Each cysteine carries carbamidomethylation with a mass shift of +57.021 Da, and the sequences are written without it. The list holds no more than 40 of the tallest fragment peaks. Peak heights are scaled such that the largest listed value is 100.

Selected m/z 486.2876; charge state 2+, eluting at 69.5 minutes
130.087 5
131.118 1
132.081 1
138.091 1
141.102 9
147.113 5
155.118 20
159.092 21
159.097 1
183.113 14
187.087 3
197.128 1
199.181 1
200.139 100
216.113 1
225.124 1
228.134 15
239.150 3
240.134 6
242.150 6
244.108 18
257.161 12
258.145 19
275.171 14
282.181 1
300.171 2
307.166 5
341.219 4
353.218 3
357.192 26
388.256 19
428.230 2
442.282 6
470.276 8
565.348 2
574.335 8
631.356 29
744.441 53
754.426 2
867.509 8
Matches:
1) NILGWLQK (0.99)
Modified residues: none
Molecular formula: C46H74N12O11
Calculated mass: 970.5600 Da
Mass error: +0.7 ppm
Bond coverage: 6 of 7
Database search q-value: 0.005
Protein match: Myosin-7 (Myh7, Q91Z83)
Protein's organism: Mus musculus
Neutral mass: 970.561 Da
Residues the ladder does not order: N1-I2
Explained peaks:
147.113  y1 +K
275.171  y2 +Q
388.256  y3 +L
574.335  y4 +W
631.356  y5 +G
744.441  y6 +L
228.134  b2 +NI
341.219  b3 +L
130.087  y1-NH3
257.161  y2-H2O
258.145  y2-NH3
200.139  a2
216.113  internal-GW-CO
242.150  internal-LQ
244.108  internal-GW
300.171  internal-WL
357.192  internal-LGW
428.230  internal-WLQ
470.276  internal-ILGW
159.092  immonium W

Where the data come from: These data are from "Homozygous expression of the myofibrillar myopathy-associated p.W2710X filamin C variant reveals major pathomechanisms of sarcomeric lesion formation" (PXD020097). Origin (species): Mus musculus. Experimental condition: material: soleus muscle fiber sarcoplasm, laser-microdissected; extract: tryptic digest. Proteins were proteolysed with trypsin. Run on Q Exactive.